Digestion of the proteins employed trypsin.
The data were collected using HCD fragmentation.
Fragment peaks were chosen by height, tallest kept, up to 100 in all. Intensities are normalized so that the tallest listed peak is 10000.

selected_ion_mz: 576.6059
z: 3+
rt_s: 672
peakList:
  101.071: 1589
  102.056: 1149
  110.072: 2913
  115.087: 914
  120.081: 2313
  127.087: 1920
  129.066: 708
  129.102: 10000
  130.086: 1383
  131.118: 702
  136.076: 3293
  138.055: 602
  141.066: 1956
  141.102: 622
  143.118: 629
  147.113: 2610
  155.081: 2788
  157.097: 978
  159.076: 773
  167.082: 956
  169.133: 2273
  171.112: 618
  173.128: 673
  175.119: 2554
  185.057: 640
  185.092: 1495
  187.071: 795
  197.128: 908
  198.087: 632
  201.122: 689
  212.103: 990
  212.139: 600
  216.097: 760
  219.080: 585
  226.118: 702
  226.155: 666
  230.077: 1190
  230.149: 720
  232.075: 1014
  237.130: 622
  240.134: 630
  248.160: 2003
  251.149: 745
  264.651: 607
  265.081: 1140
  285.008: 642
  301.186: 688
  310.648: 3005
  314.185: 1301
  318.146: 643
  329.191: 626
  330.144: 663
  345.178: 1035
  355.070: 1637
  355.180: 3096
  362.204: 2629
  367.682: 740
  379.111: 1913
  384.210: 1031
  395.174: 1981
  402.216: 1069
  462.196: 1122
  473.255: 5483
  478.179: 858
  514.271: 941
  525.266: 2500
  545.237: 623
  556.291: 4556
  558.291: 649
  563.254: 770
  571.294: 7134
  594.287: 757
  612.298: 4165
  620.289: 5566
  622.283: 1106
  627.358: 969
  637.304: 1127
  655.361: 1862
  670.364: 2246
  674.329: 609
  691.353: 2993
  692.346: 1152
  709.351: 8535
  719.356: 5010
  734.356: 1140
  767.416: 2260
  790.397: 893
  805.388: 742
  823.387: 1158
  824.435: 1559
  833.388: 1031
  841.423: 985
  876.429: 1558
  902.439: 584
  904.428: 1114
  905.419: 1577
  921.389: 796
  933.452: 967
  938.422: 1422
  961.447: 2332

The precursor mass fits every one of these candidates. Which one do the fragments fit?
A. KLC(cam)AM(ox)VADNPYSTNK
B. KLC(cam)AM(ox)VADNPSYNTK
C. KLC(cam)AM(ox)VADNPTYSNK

KLC(cam)AM(ox)VADNPSYNTK, choice B.

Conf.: 99%
Peaks accounted for:
129.102: y1-H2O
709.351: y6
620.289: b5
473.255: b4
719.356: b6
556.291: b5-CH4SO
612.298: y5
136.076: Imm-Y
355.180: y6^2
310.648: b5^2
362.204: y3
147.113: y1
525.266: y4
248.160: y2
379.111: C(cam)AM(ox) internal
655.361: b6-CH4SO
905.419: b8
938.422: y8
130.086: y1-NH3
823.387: y7
462.196: NPSY internal
402.216: b3
345.178: y3-NH3
384.210: b3-H2O
841.423: b8-CH4SO
790.397: b7
478.179: C(cam)AM(ox)V internal
921.389: y8-NH3
594.287: y5-H2O
805.388: y7-H2O
230.149: y2-H2O
318.146: AM(ox)V internal
237.130: b4^2